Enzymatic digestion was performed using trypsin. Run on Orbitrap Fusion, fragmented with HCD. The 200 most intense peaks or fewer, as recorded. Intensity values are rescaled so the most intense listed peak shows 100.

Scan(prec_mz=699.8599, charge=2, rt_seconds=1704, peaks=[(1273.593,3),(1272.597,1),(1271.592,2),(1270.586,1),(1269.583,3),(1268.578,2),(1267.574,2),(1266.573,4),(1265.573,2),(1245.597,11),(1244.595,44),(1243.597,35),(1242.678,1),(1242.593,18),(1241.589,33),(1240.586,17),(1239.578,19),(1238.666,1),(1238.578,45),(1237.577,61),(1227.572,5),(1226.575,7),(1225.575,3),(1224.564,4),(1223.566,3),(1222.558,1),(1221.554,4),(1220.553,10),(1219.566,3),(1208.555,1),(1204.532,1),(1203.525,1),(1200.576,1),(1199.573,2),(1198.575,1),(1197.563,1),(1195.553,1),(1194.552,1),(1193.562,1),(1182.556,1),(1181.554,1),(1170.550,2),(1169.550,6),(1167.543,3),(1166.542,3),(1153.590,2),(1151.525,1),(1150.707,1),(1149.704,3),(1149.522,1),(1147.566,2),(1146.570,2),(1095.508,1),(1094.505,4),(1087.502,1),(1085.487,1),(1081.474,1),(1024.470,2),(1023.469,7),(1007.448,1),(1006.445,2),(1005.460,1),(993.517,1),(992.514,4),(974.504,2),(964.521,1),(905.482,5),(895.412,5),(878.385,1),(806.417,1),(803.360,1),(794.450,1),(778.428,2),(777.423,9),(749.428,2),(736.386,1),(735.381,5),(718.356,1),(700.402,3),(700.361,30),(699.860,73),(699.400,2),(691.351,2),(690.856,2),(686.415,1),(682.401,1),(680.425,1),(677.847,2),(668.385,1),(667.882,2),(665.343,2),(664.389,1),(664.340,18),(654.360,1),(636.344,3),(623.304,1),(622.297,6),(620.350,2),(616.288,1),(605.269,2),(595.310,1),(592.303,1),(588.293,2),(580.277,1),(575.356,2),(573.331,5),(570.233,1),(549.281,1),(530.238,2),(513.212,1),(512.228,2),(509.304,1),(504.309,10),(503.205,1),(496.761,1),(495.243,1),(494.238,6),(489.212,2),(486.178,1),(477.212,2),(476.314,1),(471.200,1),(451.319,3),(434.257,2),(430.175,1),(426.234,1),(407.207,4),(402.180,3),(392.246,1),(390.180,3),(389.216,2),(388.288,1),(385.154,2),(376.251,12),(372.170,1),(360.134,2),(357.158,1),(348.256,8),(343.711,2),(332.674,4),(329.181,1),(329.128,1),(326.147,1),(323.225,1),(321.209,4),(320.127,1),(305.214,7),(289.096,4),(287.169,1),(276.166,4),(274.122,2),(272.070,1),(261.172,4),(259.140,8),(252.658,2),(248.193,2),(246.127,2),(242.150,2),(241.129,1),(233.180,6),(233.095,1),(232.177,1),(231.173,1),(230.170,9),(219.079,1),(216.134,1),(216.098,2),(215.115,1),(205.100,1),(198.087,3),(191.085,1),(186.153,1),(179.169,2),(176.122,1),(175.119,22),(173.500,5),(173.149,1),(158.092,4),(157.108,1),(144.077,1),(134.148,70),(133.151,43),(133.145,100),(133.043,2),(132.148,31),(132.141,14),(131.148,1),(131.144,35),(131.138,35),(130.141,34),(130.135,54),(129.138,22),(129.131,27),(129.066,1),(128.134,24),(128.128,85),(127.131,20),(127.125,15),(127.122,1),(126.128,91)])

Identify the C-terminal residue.
That is arginine (R).

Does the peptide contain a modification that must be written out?
Yes, the following: a TMTpro tag on the N-terminus and carbamidomethylation on C3.

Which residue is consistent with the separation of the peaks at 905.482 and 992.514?
The match is serine (S): gap 87.032, residue mass 87.032.

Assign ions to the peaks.
175.119 -> y1+ | 276.166 -> y2+ | 407.207 -> y3+ | 494.238 -> y4+ | 622.297 -> y5+ | 735.381 -> y6+ | 895.412 -> y7+ | 1023.469 -> y8+ | 376.251 -> b1+ | 504.309 -> b2+ | 664.340 -> b3+ | 777.423 -> b4+ | 905.482 -> b5+ | 992.514 -> b6+ | 157.108 -> y1-H2O+ | 158.092 -> y1-NH3+ | 259.140 -> y2-NH3+ | 390.180 -> y3-NH3+ | 477.212 -> y4-NH3+ | 605.269 -> y5-NH3+ | 718.356 -> y6-NH3+ | 878.385 -> y7-NH3+ | 1005.460 -> y8-H2O+ | 1006.445 -> y8-NH3+ | 974.504 -> b6-H2O+ | 348.256 -> a1+ | 476.314 -> a2+ | 636.344 -> a3+ | 749.428 -> a4+ | 964.521 -> a6+ | 690.856 -> prec-H2O++ | 699.860 -> prec++ | 320.127 -> int(SMT) | 329.181 -> int(IQS) | 402.180 -> int(QC(cam)I) | 489.212 -> int(C(cam)IQS) | 530.238 -> int(QC(cam)IQ) | 133.043 -> C(cam) immonium | 305.214 -> whole tag | 126.128 -> reporter | 127.122 -> reporter | 127.125 -> reporter | 127.131 -> reporter | 128.128 -> reporter | 128.134 -> reporter | 129.131 -> reporter | 129.138 -> reporter | 130.135 -> reporter | 130.141 -> reporter | 131.138 -> reporter | 131.144 -> reporter | 131.148 -> reporter | 132.141 -> reporter | 132.148 -> reporter | 133.145 -> reporter | 133.151 -> reporter | 134.148 -> reporter | 176.122 -> y1+ isotope | 495.243 -> y4+ isotope | 623.304 -> y5+ isotope | 665.343 -> b3+ isotope | 691.351 -> prec-H2O++ isotope | 700.361 -> prec++ isotope | 736.386 -> y6+ isotope | 778.428 -> b4+ isotope | 993.517 -> b6+ isotope | 1007.448 -> y8-NH3+ isotope | 1024.470 -> y8+ isotope

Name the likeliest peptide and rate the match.
  (tmtpro)-AQC(cam)IQSMTR (confidence 0.99)